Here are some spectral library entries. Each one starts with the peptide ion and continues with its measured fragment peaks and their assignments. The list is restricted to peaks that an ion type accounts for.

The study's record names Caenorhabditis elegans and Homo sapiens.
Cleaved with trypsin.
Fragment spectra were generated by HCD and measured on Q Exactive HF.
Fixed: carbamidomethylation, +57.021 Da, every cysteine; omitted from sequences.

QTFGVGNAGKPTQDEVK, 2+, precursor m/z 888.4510
129.102 (int. 439) (y_1-H2O), 130.086 (int. 244) (y_1-NH3), 147.113 (int. 470) (y_1), 202.118 (int. 142) (a_2),
212.103 (int. 295) (b_2-H2O), 214.119 (int. 120) (internal GVG), 230.114 (int. 378) (b_2), 246.181 (int. 249) (y_2),
357.212 (int. 192) (y_3-H2O), 359.174 (int. 142) (b_3-H2O), 360.156 (int. 194) (b_3-NH3), 416.191 (int. 129) (b_4-H2O),
417.177 (int. 354) (b_4-NH3), 434.203 (int. 140) (b_4), 442.194 (int. 156) (internal PTQD), 490.251 (int. 122) (y_4),
571.236 (int. 111) (internal PTQDE), 670.306 (int. 139) (internal PTQDEV), 700.365 (int. 118) (y_14(2+)), 758.347 (int. 151) (b_8-NH3),
773.899 (int. 164) (y_15(2+)), 774.399 (int. 174) (y_15(2+) M+1), 798.408 (int. 225) (y_7-H2O), 816.411 (int. 1000) (y_7),
824.411 (int. 116) (y_16(2+)), 879.445 (int. 180) (p-H2O(2+)), 879.937 (int. 348) (p-NH3(2+)), 1001.517 (int. 256) (y_9),
1072.566 (int. 143) (y_10), 1243.623 (int. 576) (y_12), 1399.722 (int. 134) (y_14)
Est. probability: 99%